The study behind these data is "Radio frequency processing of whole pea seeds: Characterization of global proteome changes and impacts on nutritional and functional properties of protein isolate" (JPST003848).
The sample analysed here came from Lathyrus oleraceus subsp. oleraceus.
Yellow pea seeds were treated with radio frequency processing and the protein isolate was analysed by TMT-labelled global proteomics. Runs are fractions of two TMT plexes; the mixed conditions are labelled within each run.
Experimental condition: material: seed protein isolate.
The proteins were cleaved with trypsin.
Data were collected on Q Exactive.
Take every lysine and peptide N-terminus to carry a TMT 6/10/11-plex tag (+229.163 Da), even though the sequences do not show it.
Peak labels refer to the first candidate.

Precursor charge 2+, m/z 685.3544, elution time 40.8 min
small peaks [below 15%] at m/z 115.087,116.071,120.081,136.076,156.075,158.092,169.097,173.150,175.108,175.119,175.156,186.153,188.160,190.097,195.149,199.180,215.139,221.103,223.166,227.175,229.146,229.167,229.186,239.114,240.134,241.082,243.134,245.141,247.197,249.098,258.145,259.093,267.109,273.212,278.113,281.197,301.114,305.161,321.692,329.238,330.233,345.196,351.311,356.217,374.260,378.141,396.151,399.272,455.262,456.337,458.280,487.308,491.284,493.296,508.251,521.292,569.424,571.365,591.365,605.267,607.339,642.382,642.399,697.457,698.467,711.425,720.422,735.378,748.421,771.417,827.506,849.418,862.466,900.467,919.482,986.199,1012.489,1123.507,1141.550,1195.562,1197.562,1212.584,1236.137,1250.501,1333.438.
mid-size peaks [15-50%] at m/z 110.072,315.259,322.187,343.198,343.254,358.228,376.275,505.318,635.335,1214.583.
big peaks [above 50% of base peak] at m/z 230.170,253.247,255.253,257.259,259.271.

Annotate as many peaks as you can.
175.119	y1+
322.187	y2+
508.251	y4+
735.378	y6+
849.418	y7+
1012.489	y8+
358.228	b1+
521.292	b2+
635.335	b3+
748.421	b4+
862.466	b5+
919.482	b6+
158.092	y1-NH3+
305.161	y2-NH3+
605.267	y5-NH3+
330.233	a1+
493.296	a2+
607.339	a3+
720.422	a4+
120.081	imm(F)
136.076	imm(Y)
230.170	intact tag

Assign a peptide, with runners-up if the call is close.
QYNLNGEFR, probability 99%